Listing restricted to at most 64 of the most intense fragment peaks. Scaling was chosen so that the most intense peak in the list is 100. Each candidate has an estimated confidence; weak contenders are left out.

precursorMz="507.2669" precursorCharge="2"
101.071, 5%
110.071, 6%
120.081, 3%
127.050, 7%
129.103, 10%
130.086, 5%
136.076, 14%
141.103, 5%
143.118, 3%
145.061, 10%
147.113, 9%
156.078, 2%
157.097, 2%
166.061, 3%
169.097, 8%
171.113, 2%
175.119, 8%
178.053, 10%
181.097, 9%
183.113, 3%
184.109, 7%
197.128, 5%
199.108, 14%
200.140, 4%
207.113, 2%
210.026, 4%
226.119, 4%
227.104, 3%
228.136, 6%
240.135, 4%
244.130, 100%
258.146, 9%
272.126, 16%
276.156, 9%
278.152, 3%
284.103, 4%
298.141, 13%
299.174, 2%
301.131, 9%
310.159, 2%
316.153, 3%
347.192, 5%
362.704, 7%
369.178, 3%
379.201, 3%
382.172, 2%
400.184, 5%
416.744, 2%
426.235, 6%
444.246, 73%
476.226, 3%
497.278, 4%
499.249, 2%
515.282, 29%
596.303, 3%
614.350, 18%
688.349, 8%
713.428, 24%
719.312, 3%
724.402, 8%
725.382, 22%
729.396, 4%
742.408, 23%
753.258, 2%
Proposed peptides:
1. (+57.02)-DVQVAPAEK (moderate)
2. D(+57.02)VQVAPAEK (very low)
The site of the modification is ambiguous.
Labelled peaks (best match): 147.113 y1 | 276.156 y2 | 347.192 y3 | 444.246 y4 | 515.282 y5 | 258.146 y5²⁺ | 614.350 y6 | 742.408 y7 | 272.126 b2 | 400.184 b3 | 499.249 b4 | 129.103 y1-H2O | 130.086 y1-NH3 | 426.235 y4-H2O | 497.278 y5-H2O | 724.402 y7-H2O | 725.382 y7-NH3 | 362.704 y7-H2O²⁺ | 382.172 b3-H2O | 145.061 a1 | 244.130 a2 | 141.103 int AP-CO | 143.118 int VA-CO | 169.097 int AP | 171.113 int VA | 200.140 int VQ-CO | 228.136 int VQ | 240.135 int APA | 298.141 int PAE | 369.178 int APAE | 101.071 imm Q

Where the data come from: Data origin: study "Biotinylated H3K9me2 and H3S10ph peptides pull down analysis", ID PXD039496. Derived from Mus musculus. Mouse spermatogonial stem cells were differentiated in vitro for 48 h by co-culture with testicular somatic cells, and lysates were used for pull-down with biotinylated histone H3 peptides. Unmodified H3, H3K9me2 and H3S10ph peptide baits (three replicates each) were compared to identify modification-specific binding proteins. The sample: strain: EGFP-SSC cell line; material: spermatogonial stem cell lysate; time: 48 h differentiation co-culture; extract: biotin-streptavidin peptide pull-down, on-bead digest. Protein cleavage by trypsin. Instrument | Orbitrap Fusion Lumos. These are deconvoluted peaks, so an ion of higher charge, the precursor included, can appear at its 1+ m/z.